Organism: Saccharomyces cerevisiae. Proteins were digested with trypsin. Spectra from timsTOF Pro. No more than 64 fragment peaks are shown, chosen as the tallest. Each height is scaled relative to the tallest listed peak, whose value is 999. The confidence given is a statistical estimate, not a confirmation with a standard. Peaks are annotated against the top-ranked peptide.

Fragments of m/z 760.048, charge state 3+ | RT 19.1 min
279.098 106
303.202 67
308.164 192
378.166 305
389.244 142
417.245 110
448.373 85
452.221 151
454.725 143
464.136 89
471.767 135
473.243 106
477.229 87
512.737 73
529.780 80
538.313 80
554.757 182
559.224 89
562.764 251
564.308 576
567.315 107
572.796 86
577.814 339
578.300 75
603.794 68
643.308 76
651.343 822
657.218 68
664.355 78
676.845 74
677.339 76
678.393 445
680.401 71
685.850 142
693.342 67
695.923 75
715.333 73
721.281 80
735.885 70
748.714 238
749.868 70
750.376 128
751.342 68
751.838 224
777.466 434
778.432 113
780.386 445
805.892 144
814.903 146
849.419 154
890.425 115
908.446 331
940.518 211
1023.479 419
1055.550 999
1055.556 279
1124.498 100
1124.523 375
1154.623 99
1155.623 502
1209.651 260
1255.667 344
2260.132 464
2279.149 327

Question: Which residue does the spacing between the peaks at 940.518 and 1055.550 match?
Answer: Measured gap 115.032 versus residue mass 115.027: a match to aspartate (D).

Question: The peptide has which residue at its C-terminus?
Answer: Lysine, i.e. K.

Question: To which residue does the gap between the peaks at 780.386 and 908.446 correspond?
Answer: The difference is 128.060, which corresponds to glutamine (Q), residue mass 128.059.

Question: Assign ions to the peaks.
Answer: {"303.202": "y3", "417.245": "y4", "564.308": "y5", "651.343": "y6", "780.386": "y7", "908.446": "y8", "454.725": "y8^2+", "1023.479": "y9", "1124.523": "y10", "562.764": "y10^2+", "751.342": "y13^2+", "452.221": "b5", "678.393": "b7", "777.466": "b8", "940.518": "b9", "1055.550": "b10", "1154.623": "b11", "577.814": "b11^2+", "1255.667": "b12", "685.850": "b13^2+", "749.868": "b14^2+", "890.425": "y8-H2O", "603.794": "y11-NH3^2+", "676.845": "b13-H2O^2+", "805.892": "b15-NH3^2+", "279.098": "internal YD", "378.166": "internal VYD"}

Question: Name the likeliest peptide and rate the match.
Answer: {"GSHGIIIVYDVTDQESFNGVK": "99%"}

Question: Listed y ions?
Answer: y3, y4, y5, y6, y7, y8, y9, y10 and y13.